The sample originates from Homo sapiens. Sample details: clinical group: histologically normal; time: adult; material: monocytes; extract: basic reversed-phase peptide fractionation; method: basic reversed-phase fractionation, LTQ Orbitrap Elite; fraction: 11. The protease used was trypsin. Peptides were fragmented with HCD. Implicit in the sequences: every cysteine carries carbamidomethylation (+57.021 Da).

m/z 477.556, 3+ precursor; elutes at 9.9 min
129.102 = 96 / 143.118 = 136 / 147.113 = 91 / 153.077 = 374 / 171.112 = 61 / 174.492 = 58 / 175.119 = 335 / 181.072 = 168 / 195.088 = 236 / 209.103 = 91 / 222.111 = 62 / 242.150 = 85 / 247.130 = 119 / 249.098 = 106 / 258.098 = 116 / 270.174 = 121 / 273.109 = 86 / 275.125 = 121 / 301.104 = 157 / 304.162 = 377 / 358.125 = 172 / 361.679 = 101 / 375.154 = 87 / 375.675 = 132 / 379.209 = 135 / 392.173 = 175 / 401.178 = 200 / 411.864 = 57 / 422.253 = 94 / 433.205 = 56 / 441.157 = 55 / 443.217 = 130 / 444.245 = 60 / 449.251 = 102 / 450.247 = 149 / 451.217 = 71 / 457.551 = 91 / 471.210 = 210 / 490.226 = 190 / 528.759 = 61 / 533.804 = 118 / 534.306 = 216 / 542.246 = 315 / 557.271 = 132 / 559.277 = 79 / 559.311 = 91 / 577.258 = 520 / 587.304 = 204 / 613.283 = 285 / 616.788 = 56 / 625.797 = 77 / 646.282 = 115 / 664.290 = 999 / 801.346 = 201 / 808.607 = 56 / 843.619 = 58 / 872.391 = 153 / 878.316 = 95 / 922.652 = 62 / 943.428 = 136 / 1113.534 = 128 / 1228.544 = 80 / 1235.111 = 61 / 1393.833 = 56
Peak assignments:
ion	m/z
y_1 +R	175.119
y_2 +E	304.162
y_3 +E	433.205
y_4 +G	490.226
y_5 +S	577.258
y_6 +S	664.290
y_7 +H	801.346
y_7^2+	401.178
y_8 +A	872.391
y_9 +A	943.428
y_10^2+ +L	528.759
y_11 +G	1113.534
y_11^2+	557.271
y_12^2+ +H	625.797
b_1 +[+43.0058]-H	181.072
b_3 +HG	375.154
b_5 +LA	559.277
y_6-18	646.282
y_7-18^2+	392.173
y_12-18^2+	616.788
a_1	153.077
int(GL-28)	143.118
int(GL)	171.112
int(HG)	195.088
int(AH)	209.103
int(GLA)	242.150
int(HGLA)	379.209
Top hit: [+43.0058]-HHGLAAHSSGEER (very high)
Modified residues: carbamylation on the N-terminus | Elemental formula: C57H87N23O21 | Matched intensity: 56% | Protein: Sialic acid-binding Ig-like lectin 7 (SIGLEC7, Q9Y286) | Residues: 421-433 | Taxon: Homo sapiens | Residues the ladder does not order: none